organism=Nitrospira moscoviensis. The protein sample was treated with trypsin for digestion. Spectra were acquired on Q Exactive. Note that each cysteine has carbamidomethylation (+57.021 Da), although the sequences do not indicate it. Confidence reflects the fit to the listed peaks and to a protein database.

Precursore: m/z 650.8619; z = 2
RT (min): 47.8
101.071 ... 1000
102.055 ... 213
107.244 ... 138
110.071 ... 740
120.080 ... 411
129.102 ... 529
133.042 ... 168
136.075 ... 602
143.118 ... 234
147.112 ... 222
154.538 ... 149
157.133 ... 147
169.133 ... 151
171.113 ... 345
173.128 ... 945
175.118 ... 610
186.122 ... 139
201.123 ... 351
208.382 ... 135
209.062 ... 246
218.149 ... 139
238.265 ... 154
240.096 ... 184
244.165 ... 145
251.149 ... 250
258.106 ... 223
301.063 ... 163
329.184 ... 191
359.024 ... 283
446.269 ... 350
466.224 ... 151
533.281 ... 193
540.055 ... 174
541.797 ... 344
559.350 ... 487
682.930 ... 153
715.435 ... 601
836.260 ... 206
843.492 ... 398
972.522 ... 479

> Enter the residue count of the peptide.
The peptide has 12 residues.

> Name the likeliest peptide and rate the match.
SLQEQGVISIAR
Assignment confidence: 0.99

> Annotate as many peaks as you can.
101.071	imm(Q)
102.055	imm(E)
173.128	a2
175.118	y1
201.123	b2
329.184	b3
446.269	y4
541.797	y10-H2O 2+
559.350	y5
715.435	y7
843.492	y8
972.522	y9

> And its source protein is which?
Transcriptional regulator, MarR family (NITMOv2_1992, A0A0K2GC37), residues 148 to 159.

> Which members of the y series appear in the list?
y1, y4, y5, y7, y8 and y9.

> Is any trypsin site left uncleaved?
Zero missed sites.